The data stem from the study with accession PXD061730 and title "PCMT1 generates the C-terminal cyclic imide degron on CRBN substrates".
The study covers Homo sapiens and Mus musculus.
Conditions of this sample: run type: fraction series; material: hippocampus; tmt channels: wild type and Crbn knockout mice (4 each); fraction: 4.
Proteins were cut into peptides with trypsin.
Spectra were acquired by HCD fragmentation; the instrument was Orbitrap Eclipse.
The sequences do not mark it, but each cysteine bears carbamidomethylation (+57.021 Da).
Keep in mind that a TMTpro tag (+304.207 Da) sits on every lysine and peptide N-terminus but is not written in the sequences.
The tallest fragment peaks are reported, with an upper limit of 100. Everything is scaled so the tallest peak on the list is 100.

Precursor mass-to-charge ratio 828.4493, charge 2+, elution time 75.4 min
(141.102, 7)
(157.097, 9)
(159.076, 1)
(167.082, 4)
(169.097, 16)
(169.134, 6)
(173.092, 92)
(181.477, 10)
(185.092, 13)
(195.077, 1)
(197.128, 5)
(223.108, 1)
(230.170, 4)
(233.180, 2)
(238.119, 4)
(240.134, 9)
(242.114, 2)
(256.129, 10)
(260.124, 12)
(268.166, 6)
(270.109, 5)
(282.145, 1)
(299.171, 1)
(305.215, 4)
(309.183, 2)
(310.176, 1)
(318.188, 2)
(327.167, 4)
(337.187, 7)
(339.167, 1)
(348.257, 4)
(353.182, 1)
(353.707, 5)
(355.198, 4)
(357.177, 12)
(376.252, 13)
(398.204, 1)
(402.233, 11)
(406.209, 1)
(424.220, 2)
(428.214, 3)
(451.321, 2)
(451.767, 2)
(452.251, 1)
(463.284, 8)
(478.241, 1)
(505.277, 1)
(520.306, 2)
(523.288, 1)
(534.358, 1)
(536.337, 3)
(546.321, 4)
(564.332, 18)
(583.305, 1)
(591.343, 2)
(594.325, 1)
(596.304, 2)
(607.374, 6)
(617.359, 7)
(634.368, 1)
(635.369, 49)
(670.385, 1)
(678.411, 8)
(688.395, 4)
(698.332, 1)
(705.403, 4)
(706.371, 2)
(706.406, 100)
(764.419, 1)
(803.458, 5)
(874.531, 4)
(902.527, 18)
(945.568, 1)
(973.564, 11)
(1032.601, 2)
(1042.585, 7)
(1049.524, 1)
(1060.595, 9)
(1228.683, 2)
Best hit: ASTAAPVASPAAPSPG [99%]
Modifications: only the fixed ones
Error: -0.6 ppm
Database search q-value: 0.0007
Taxon: Mus musculus
Measured neutral mass: 1654.884 Da
Cleavage: one end was not made by the enzyme
Annotated peaks:
141.102 int. AP-CO
157.097 int. SP-CO
159.076 int. AS
167.082 int. SP-H2O
169.097 int. AP
169.134 int. PV-CO
173.092 y2
185.092 int. SP
197.128 int. PV
238.119 int. ASP-H2O
240.134 int. AAP
242.114 y3-H2O
256.129 int. ASP
260.124 y3
268.166 int. APV
282.145 int. PSP
305.215 cleaved tag
327.167 int. ASPA
337.187 int. PAAP
339.167 y4-H2O
348.257 a1
353.182 int. APSP
355.198 int. PVAS
357.177 y4
376.252 b1
424.220 int. PAAPS
428.214 y5
452.251 int. PVASP
463.284 b2
523.288 int. PVASPA
536.337 a3
546.321 b3-H2O
564.332 b3
596.304 y7
607.374 a4
617.359 b4-H2O
635.369 b4
678.411 a5
688.395 b5-H2O
706.406 b5
803.458 b6
874.531 a7
902.527 b7
945.568 a8
973.564 b8
1032.601 a9
1042.585 b9-H2O
1060.595 b9
1228.683 b11